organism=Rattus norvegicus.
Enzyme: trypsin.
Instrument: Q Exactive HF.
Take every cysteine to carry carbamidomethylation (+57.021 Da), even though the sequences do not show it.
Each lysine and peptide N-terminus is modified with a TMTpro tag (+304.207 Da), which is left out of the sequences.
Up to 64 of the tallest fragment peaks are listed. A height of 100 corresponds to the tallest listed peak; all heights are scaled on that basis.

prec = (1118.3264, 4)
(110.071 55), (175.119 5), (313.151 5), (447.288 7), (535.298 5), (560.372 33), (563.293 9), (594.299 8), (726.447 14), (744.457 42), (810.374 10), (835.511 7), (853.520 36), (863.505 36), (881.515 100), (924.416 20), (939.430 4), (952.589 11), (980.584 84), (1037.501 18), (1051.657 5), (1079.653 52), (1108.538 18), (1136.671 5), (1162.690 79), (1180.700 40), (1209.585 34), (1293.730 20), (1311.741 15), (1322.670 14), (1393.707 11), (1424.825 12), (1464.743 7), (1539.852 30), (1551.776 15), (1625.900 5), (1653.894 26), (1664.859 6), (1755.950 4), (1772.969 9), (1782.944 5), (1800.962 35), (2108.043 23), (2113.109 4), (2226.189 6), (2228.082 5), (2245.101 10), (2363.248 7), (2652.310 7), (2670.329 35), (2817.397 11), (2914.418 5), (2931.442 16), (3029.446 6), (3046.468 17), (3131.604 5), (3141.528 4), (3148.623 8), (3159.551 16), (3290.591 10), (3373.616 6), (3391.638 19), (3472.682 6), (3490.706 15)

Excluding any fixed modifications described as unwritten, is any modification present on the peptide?
No reportable modification.

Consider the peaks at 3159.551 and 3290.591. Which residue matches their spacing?
Subtraction gives 131.040, which matches the residue mass of methionine (M) (131.040).

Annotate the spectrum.
imm. H (110.071) | y1+ (175.119) | internal-PTN (313.151) | b2+ (447.288) | b3+ (560.372) | internal-PTNLH (563.293) | y5+ (594.299) | b5-H2O+ (726.447) | b5+ (744.457) | y7+ (810.374) | a6+ (853.520) | b6-H2O+ (863.505) | b6+ (881.515) | y8+ (924.416) | a7+ (952.589) | b7+ (980.584) | y9+ (1037.501) | a8+ (1051.657) | b8+ (1079.653) | y10+ (1108.538) | b9-H2O+ (1162.690) | b9+ (1180.700) | y11+ (1209.585) | b10-H2O+ (1293.730) | b10+ (1311.741) | y12+ (1322.670) | y13+ (1393.707) | b11+ (1424.825) | y14+ (1464.743) | b12+ (1539.852) | y15+ (1551.776) | a13+ (1625.900) | b13+ (1653.894) | y16+ (1664.859) | a14+ (1772.969) | b14-H2O+ (1782.944) | b14+ (1800.962) | y20+ (2108.043) | b17+ (2113.109) | b18+ (2226.189) | y21-NH3+ (2228.082) | y21+ (2245.101) | b19+ (2363.248) | y25-H2O+ (2652.310) | y25+ (2670.329) | y26+ (2817.397) | y27-NH3+ (2914.418) | y27+ (2931.442) | y28-NH3+ (3029.446) | y28+ (3046.468) | b27-NH3+ (3131.604) | y29-H2O+ (3141.528) | b27+ (3148.623) | y29+ (3159.551) | y30+ (3290.591) | y31-H2O+ (3373.616) | y31+ (3391.638) | y32-H2O+ (3472.682) | y32+ (3490.706)

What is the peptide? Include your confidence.
AALPSHVVTMLDNFPTNLHPMSQLSAAITALNSESNFAR - almost certain, 99%

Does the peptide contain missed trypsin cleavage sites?
There are none.

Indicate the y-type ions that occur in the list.
y1, y5, y7, y8, y9, y10, y11, y12, y13, y14, y15, y16, y20, y21, y25, y26, y27, y28, y29, y30, y31 and y32.